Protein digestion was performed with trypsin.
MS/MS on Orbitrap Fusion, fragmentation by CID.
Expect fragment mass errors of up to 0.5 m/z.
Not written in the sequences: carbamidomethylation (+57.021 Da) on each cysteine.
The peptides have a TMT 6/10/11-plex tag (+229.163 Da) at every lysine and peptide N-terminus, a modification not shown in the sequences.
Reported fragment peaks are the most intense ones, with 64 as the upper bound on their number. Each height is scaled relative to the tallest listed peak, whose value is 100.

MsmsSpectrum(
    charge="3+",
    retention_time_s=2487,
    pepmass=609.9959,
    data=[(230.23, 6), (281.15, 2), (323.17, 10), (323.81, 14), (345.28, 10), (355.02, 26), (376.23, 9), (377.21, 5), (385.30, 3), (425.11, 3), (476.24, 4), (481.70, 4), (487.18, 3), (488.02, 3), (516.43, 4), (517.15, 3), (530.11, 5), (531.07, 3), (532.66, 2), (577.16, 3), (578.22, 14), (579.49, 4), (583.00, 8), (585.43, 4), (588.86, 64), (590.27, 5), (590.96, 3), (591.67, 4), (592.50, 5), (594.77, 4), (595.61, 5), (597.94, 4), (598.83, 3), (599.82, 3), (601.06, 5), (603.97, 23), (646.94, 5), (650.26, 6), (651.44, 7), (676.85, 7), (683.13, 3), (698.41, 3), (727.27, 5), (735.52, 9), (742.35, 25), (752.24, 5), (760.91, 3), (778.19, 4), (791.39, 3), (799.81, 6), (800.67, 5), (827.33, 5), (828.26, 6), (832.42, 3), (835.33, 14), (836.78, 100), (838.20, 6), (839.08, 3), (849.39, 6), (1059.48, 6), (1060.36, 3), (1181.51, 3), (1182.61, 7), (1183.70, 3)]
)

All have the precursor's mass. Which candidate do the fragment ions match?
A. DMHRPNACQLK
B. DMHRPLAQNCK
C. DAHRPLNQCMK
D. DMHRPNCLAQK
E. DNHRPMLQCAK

B = DMHRPLAQNCK. How many b and y ions match? 11 for A, 16 for B, 6 for C, 11 for D and 8 for E.

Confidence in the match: very strong, 99%
Annotation:
b1: 345.28
y1: 376.23
b2: 476.24
precursor-H2O+++: 603.97
b9++: 646.94
y3: 650.26
y9++: 676.85
y10++: 742.35
y5-NH3: 832.42
y5: 849.39
y7: 1059.48
y7 isotope: 1060.36